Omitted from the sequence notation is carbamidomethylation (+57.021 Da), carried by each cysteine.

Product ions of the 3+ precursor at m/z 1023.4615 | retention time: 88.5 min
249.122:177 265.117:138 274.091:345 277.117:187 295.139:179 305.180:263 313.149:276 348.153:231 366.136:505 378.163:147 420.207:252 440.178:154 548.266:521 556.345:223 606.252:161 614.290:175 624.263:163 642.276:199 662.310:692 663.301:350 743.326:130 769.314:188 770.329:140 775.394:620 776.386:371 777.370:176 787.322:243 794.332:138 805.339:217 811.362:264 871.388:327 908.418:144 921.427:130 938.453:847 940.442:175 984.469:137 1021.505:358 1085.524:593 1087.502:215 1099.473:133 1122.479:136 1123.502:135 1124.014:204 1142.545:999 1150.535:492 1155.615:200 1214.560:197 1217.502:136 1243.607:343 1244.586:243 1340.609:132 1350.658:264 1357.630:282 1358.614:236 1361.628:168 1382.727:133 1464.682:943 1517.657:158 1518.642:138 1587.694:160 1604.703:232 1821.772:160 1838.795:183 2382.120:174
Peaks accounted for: 249.122 (internal-TF), 265.117 (b2), 277.117 (internal-FE), 295.139 (internal-PNT-H2O), 305.180 (y3), 313.149 (internal-PNT), 348.153 (b3-H2O), 378.163 (internal-TFE), 420.207 (y4), 440.178 (internal-FEY), 548.266 (y6), 624.263 (b5-H2O), 642.276 (b5), 662.310 (y7), 775.394 (y8), 787.322 (b6-H2O), 794.332 (y15-NH3++), 805.339 (b6), 921.427 (y9-NH3), 938.453 (y9), 1085.524 (y10), 1099.473 (b9-H2O), 1123.502 (y21-H2O++), 1124.014 (y21-NH3++), 1142.545 (y11), 1243.607 (y12), 1340.609 (y13-NH3), 1357.630 (y13), 1464.682 (b12), 1517.657 (y14), 1587.694 (y15-NH3), 1604.703 (y15), 1821.772 (y17-NH3), 1838.795 (y17)
Candidate: YTTFEYPNTISFSCNTGFYLNGADSAK
Posterior probability: 0.99
Modified residues: only the fixed ones
Molecular formula: C138H194N32O46S
Calculated mass: 3067.3546 Da
Mass error: +2.6 ppm
Bonds covered: 16 of 26
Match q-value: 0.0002
Taxon: Homo sapiens
Precursor neutral mass: 3067.363 Da
Residues whose order the peaks leave open: Y1-T2, T3-E5, P7-I10, S11-F12, G22-A23, S25-K27

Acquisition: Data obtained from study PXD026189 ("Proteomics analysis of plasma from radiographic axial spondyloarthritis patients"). This one is from Homo sapiens. Sample details: material: depleted plasma; treatment: adalimumab; clinical group: axial spondyloarthritis, non-responder. Enzyme: trypsin. The data come from Q Exactive HF.